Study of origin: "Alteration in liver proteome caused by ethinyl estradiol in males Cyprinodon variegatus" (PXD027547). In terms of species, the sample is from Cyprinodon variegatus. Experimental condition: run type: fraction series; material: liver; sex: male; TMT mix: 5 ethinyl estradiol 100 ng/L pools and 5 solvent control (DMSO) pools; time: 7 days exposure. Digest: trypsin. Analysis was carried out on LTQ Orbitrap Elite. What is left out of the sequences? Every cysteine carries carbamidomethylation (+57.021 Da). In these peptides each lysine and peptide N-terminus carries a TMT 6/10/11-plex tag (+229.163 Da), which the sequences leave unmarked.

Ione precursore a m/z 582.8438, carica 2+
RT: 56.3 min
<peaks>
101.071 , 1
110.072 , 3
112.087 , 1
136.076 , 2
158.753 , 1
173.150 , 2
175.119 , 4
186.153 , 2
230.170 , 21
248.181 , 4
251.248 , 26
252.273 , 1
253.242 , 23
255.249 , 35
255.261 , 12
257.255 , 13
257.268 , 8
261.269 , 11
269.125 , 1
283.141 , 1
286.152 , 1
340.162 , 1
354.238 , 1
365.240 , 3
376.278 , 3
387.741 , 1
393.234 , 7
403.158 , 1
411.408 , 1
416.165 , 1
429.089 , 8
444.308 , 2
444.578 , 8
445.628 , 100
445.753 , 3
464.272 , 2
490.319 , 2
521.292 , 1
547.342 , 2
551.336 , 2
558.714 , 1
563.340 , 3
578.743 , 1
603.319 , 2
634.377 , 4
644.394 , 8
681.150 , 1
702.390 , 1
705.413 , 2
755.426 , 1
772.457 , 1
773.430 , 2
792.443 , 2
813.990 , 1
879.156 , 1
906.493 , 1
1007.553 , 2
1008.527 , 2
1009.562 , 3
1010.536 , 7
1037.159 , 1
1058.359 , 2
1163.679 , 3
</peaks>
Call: YQPGGGK (prob. 90%)
Mods: only the fixed ones
Formula: C47[13C]8H87N11[15N]2O14
Precursor error: +2.2 ppm
Matched intensity: 14%
Bond coverage: 5 of 6
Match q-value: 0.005
Measured neutral mass: 1163.673 Da
Peak labels:
101.071 immonium Q
136.076 immonium Y
230.170 whole tag
365.240 a1
376.278 y1
393.234 b1
490.319 y3
521.292 b2
547.342 y4
644.394 y5
755.426 y6-NH3
772.457 y6